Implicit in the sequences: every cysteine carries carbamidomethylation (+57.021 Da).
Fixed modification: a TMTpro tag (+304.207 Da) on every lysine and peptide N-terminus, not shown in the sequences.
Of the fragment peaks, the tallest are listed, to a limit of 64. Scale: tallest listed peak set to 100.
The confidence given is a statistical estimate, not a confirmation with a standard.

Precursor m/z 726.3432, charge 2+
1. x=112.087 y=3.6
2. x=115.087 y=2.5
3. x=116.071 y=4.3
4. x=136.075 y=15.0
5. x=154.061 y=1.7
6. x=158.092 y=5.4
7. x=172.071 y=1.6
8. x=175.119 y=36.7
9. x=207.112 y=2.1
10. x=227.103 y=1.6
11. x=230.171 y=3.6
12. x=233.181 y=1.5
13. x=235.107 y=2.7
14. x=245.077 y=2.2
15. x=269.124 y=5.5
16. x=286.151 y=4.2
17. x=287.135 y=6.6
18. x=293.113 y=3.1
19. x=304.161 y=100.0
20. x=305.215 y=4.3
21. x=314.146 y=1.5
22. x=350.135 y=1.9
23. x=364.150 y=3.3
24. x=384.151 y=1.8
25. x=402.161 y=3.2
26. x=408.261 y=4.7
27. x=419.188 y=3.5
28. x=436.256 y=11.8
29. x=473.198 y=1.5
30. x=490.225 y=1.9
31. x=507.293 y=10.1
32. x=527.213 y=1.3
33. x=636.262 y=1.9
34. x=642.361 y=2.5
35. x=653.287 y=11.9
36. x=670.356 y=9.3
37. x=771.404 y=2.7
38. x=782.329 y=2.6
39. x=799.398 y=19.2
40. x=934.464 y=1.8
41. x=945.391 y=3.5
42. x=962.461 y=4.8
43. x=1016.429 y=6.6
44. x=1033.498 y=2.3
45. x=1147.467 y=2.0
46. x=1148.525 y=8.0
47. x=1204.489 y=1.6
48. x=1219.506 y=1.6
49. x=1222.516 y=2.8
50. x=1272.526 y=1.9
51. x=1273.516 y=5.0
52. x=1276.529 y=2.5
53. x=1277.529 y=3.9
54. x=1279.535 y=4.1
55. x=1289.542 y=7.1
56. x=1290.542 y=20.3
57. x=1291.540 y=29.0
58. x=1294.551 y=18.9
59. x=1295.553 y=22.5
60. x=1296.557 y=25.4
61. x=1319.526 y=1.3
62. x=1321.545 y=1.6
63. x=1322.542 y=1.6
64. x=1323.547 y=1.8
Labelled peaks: 175.12 = y1 +R, 304.16 = y2 +E, 419.19 = y3 +D, 490.23 = y4 +A, 653.29 = y5 +Y, 782.33 = y6 +E, 945.39 = y7 +Y, 473.20 = y7^2+, 1016.43 = y8 +A, 436.26 = b1 +M, 507.29 = b2 +A, 670.36 = b3 +Y, 799.40 = b4 +E, 962.46 = b5 +Y, 1033.50 = b6 +A, 1148.53 = b7 +D, 158.09 = y1-17, 286.15 = y2-18, 287.14 = y2-17, 402.16 = y3-17, 636.26 = y5-17, 408.26 = a1, 642.36 = a3, 771.40 = a4, 934.46 = a5, 207.11 = int(AY-28), 235.11 = int(AY), 245.08 = int(DE), 293.11 = int(YE), 350.14 = int(YAD), 364.15 = int(AYE), 527.21 = int(AYEY), 112.09 = immonium R-17, 136.08 = immonium Y, 305.22 = whole tag
Rank 1: MAYEYADER
Reliability: 99%
Calculated monoisotopic mass: 1450.6723 Da
Precursor mass error: -0.3 ppm
Bond coverage: 8 of 8
Measured neutral mass: 1450.672 Da

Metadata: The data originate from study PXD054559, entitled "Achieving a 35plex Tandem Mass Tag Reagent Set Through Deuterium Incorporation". The analysed material came from Homo sapiens. The sample was digested using trypsin. Spectra were acquired by HCD fragmentation.